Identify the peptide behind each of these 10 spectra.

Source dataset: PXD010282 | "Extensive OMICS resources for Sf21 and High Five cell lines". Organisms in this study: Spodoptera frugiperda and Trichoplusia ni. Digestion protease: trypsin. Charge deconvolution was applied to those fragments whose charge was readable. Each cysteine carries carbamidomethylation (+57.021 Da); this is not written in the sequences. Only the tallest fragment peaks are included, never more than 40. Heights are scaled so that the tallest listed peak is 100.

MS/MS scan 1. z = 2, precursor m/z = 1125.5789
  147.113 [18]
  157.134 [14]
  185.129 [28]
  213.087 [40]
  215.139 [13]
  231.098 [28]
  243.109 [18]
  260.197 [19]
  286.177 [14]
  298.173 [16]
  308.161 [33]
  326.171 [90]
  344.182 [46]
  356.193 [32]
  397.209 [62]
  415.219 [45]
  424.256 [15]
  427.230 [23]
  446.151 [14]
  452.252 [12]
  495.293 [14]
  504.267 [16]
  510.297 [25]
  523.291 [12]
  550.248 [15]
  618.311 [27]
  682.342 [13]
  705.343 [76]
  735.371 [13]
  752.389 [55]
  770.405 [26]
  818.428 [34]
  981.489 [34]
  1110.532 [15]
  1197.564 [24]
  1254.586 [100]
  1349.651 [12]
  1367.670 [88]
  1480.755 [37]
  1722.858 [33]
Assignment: ETIALGNAILGSEYLSNDEIK
Probability: 99%
Mods: none; Theoretical neutral mass: 2249.1427 Da; Explained intensity: 88%; Protein: Exosome complex component RRP40 (LOC126912489, A0A2H1WJT5); Position in protein: 201-221
Interpreted peaks: 147.113 [y1] | 157.134 [int(IA-28)] | 185.129 [int(IA)] | 213.087 [b2-18] | 215.139 [int(TI)] | 231.098 [b2] | 243.109 [int(GNA)] | 260.197 [y2] | 286.177 [int(TIA)] | 326.171 [b3-18] | 344.182 [b3] | 356.193 [int(ALGN)] | 397.209 [b4-18] | 415.219 [b4] | 446.151 [int(SNDE)] | 504.267 [y4] | 510.297 [b5-18] | 618.311 [y5] | 682.342 [b7-17] | 705.343 [y6] | 752.389 [b8-18] | 770.405 [b8] | 818.428 [y7] | 981.489 [y8] | 1110.532 [y9] | 1197.564 [y10] | 1254.586 [y11] | 1349.651 [y12-18] | 1367.670 [y12] | 1480.755 [y13] | 1722.858 [y16]

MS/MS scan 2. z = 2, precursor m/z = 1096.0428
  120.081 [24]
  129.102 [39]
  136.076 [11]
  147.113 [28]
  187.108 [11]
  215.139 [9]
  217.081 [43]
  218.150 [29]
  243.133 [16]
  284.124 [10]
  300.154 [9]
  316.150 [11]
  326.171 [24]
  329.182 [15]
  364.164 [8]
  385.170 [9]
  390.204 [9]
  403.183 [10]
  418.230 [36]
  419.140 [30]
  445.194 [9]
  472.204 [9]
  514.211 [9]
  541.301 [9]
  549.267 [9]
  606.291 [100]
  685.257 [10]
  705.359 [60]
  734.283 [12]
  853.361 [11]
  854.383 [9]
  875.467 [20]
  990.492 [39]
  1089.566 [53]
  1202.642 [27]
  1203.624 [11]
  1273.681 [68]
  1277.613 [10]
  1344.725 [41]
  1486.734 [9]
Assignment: TDVSSEDLAALVDAVVGMAEAK
Probability: 99%
Mods: none; Theoretical neutral mass: 2190.0726 Da; Explained intensity: 80%
Interpreted peaks: 129.102 [y1-18] | 147.113 [y1] | 187.108 [int(VS)] | 217.081 [b2] | 218.150 [y2] | 300.154 [int(DLA)] | 316.150 [b3] | 329.182 [y3-18] | 385.170 [b4-18] | 403.183 [b4] | 418.230 [y4] | 419.140 [int(SSED)] | 445.194 [int(SEDL)] | 472.204 [b5-18] | 549.267 [y5] | 606.291 [y6] | 705.359 [y7] | 734.283 [b7] | 875.467 [y9] | 990.492 [y10] | 1089.566 [y11] | 1202.642 [y12] | 1273.681 [y13] | 1344.725 [y14] | 1486.734 [b15]

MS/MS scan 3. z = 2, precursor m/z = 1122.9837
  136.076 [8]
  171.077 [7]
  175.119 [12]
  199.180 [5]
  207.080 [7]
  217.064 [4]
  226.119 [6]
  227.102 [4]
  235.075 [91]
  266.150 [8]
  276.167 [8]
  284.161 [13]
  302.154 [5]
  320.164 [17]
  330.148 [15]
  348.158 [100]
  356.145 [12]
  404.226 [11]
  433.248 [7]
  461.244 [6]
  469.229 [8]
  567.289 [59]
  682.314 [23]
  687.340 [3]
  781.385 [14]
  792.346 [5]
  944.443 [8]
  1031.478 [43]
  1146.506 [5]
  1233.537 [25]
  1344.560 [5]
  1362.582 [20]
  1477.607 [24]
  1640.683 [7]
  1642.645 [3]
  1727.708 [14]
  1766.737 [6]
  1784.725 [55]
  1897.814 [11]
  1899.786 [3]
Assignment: M(ox)SLIGSYDESDSYVDYQTR
Probability: 99%
Mods: oxidation on M1; Theoretical neutral mass: 2243.9529 Da; Explained intensity: 90%
Interpreted peaks: 136.076 [immonium Y] | 171.077 [b2-64] | 175.119 [y1] | 207.080 [a2] | 217.064 [b2-18] | 235.075 [b2] | 276.167 [y2] | 284.161 [b3-64] | 320.164 [a3] | 330.148 [b3-18] | 348.158 [b3] | 404.226 [y3] | 433.248 [a4] | 461.244 [b4] | 567.289 [y4] | 682.314 [y5] | 781.385 [y6] | 944.443 [y7] | 1031.478 [y8] | 1146.506 [y9] | 1233.537 [y10] | 1344.560 [y11-18] | 1362.582 [y11] | 1477.607 [y12] | 1640.683 [y13] | 1727.708 [y14] | 1784.725 [y15] | 1897.814 [y16]

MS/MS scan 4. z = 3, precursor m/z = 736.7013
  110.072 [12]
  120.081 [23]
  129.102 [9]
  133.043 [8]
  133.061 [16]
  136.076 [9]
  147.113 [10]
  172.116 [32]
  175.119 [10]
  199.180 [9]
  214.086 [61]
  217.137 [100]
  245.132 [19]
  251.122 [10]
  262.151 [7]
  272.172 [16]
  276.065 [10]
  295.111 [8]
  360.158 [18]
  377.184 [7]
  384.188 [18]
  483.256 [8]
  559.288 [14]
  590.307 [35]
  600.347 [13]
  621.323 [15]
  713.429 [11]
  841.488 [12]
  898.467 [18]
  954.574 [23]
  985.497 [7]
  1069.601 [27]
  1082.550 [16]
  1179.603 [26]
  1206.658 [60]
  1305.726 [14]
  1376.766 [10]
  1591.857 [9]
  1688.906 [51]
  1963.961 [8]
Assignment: MIDCPGSAAVHDLQLSQLPR
Probability: 99%
Mods: only the fixed ones; Theoretical neutral mass: 2207.0827 Da; Explained intensity: 58%
Interpreted peaks: 110.072 [immonium H] | 133.043 [immonium C(cam)] | 175.119 [y1] | 217.137 [a2] | 245.132 [b2] | 272.172 [y2] | 276.065 [int(DC)] | 360.158 [b3] | 384.188 [int(PGSAA)] | 483.256 [int(PGSAAV)] | 600.347 [y5] | 713.429 [y6] | 841.488 [y7] | 954.574 [y8] | 1069.601 [y9] | 1206.658 [y10] | 1305.726 [y11] | 1376.766 [y12] | 1591.857 [y15] | 1688.906 [y16] | 1963.961 [y18]

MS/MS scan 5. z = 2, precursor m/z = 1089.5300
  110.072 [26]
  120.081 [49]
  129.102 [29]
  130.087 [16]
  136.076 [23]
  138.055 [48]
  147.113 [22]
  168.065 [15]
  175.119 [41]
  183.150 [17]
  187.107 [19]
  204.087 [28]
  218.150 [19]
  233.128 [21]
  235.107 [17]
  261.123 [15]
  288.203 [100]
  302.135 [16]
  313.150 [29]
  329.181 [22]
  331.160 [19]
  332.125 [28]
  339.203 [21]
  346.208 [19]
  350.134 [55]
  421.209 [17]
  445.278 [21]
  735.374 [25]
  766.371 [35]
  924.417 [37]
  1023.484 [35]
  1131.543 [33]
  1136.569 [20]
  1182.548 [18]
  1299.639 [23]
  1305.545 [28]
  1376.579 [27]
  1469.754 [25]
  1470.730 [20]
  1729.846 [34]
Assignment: FSDVPYPLQHIDSFEDIR
Probability: 90%
Mods: none; Theoretical neutral mass: 2177.0429 Da; Explained intensity: 51%
Interpreted peaks: 110.072 [immonium H] | 120.081 [immonium F] | 136.076 [immonium Y] | 175.119 [y1] | 233.128 [int(PY-28)] | 235.107 [b2] | 261.123 [int(PY)] | 288.203 [y2] | 302.135 [int(SDV)] | 332.125 [b3-18] | 339.203 [int(PLQ)] | 350.134 [b3] | 735.374 [y12^2] | 766.371 [y6] | 1131.543 [y9] | 1469.754 [y12] | 1729.846 [y14]

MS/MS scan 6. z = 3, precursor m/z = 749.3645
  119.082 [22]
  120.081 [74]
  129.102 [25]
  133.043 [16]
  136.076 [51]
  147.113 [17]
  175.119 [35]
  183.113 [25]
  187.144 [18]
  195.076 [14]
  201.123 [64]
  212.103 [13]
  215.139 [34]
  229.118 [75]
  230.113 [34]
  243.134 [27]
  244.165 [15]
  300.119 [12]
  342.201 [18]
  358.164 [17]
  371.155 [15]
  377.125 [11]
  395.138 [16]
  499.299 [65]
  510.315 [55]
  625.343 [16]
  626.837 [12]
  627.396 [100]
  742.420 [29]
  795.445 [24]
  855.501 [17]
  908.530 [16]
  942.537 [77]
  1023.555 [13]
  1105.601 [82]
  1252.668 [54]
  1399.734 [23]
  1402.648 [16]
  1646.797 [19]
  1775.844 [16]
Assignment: LDLEECSFFYSLDKPNLR
Probability: 99%
Mods: only the fixed ones; Theoretical neutral mass: 2245.0725 Da; Explained intensity: 74%
Interpreted peaks: 120.081 [immonium F] | 133.043 [immonium C(cam)] | 136.076 [immonium Y] | 175.119 [y1] | 201.123 [a2] | 212.103 [int(PN)] | 215.139 [int(LE-28)] | 229.118 [b2] | 243.134 [int(LE)] | 342.201 [b3] | 358.164 [int(DLE)] | 377.125 [int(CSF-18)] | 395.138 [int(CSF)] | 499.299 [y4] | 626.837 [y10^2] | 627.396 [y5] | 742.420 [y6] | 855.501 [y7] | 942.537 [y8] | 1105.601 [y9] | 1252.668 [y10] | 1399.734 [y11] | 1646.797 [y13] | 1775.844 [y14]

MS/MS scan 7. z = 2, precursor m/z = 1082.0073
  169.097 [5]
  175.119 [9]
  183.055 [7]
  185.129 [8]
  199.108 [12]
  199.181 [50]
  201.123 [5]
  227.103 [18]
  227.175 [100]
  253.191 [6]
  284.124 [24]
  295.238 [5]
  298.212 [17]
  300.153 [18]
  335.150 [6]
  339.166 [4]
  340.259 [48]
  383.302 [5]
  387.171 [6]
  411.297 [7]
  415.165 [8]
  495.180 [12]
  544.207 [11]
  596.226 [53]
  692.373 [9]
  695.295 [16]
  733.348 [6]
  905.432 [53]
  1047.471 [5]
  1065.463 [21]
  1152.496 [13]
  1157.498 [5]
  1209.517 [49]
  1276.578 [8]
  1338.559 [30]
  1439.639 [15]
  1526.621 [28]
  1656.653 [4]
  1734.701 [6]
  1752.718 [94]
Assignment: LILAPEGMEGSCPLVTCCR
Probability: 99%
Mods: only the fixed ones; Theoretical neutral mass: 2161.9992 Da; Explained intensity: 88%
Interpreted peaks: 169.097 [int(AP)] | 175.119 [y1] | 185.129 [int(LA)] | 199.108 [int(PE-28)] | 199.181 [a2] | 201.123 [int(VT)] | 227.103 [int(PE)] | 227.175 [b2] | 284.124 [int(PEG)] | 298.212 [int(ILA)] | 335.150 [y2] | 340.259 [b3] | 383.302 [a4] | 411.297 [b4] | 415.165 [int(PEGM)] | 495.180 [y3] | 544.207 [int(PEGME)] | 596.226 [y4] | 695.295 [y5] | 905.432 [y7] | 1065.463 [y8] | 1152.496 [y9] | 1209.517 [y10] | 1338.559 [y11] | 1526.621 [y13] | 1734.701 [y15-18] | 1752.718 [y15]

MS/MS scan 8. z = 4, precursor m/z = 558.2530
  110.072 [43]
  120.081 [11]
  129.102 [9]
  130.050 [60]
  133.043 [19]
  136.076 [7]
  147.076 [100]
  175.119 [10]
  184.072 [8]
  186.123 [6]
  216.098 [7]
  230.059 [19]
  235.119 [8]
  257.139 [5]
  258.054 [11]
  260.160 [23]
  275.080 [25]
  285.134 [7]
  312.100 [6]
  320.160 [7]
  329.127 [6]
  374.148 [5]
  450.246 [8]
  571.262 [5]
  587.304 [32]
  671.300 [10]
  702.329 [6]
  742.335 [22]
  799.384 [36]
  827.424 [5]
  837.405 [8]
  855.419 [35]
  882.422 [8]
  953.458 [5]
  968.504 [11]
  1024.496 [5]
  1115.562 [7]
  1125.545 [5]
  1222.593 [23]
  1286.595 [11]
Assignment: CNVSGAAFHPTAAM(ox)PDHFQR
Probability: 90%
Mods: oxidation on M14; Theoretical neutral mass: 2228.9844 Da; Explained intensity: 42%
Interpreted peaks: 110.072 [immonium H] | 120.081 [immonium F] | 133.043 [a1] | 175.119 [y1] | 216.098 [int(SGA)] | 258.054 [b2-17] | 275.080 [b2] | 374.148 [b3] | 450.246 [y3] | 587.304 [y4] | 702.329 [y5] | 799.384 [y6] | 882.422 [y7-64] | 953.458 [y8-64] | 1024.496 [y9-64] | 1125.545 [y10-64] | 1222.593 [y11-64] | 1286.595 [y11]

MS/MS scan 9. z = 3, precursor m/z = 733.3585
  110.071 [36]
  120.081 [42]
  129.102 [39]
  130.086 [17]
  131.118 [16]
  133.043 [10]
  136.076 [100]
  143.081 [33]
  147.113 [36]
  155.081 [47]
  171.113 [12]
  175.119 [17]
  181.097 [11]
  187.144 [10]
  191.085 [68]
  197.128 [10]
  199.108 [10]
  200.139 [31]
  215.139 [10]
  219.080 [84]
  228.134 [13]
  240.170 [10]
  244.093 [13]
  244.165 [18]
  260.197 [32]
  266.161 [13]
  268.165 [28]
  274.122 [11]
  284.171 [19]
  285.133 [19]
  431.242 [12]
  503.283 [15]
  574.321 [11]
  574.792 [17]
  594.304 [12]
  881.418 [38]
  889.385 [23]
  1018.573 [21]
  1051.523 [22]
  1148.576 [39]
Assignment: LCNENDITGYPTLLYFHK
Probability: 90%
Mods: only the fixed ones; Theoretical neutral mass: 2197.0514 Da; Explained intensity: 36%
Interpreted peaks: 110.071 [immonium H] | 120.081 [immonium F] | 129.102 [y1-18] | 130.086 [y1-17] | 133.043 [immonium C(cam)] | 136.076 [immonium Y] | 147.113 [y1] | 266.161 [y2-18] | 274.122 [b2] | 284.171 [y2] | 431.242 [y3] | 594.304 [y4] | 1018.573 [y8]

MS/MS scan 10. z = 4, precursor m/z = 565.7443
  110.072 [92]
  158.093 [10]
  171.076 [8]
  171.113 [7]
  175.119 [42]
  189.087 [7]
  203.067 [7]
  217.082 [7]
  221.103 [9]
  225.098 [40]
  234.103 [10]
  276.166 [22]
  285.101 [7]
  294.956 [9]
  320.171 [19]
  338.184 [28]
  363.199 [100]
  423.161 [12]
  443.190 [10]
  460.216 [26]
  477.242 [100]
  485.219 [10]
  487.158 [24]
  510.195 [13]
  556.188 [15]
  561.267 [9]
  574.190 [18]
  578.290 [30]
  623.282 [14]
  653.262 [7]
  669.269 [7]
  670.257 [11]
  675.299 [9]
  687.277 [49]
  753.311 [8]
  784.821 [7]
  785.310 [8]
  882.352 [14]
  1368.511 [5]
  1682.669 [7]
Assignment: ISHM(ox)SDPTQHSESDNTNSTR
Probability: 99%
Mods: oxidation on M4; Theoretical neutral mass: 2258.9458 Da; Explained intensity: 84%
Interpreted peaks: 110.072 [immonium H] | 158.093 [y1-17] | 171.076 [int(ST-18)] | 175.119 [y1] | 189.087 [int(ST)] | 203.067 [int(SD)] | 217.082 [int(SE)] | 225.098 [int(SH)] | 234.103 [b4-18^2] | 276.166 [y2] | 285.101 [int(HM(ox))] | 320.171 [b3-18] | 338.184 [b3] | 363.199 [y3] | 443.190 [b8^2] | 460.216 [y4-17] | 477.242 [y4] | 485.219 [b4] | 487.158 [int(HM(ox)SD)] | 561.267 [y5-17] | 578.290 [y5] | 623.282 [b6-64] | 669.269 [b6-18] | 675.299 [y6-17] | 687.277 [b6] | 784.821 [b14^2] | 1682.669 [b15]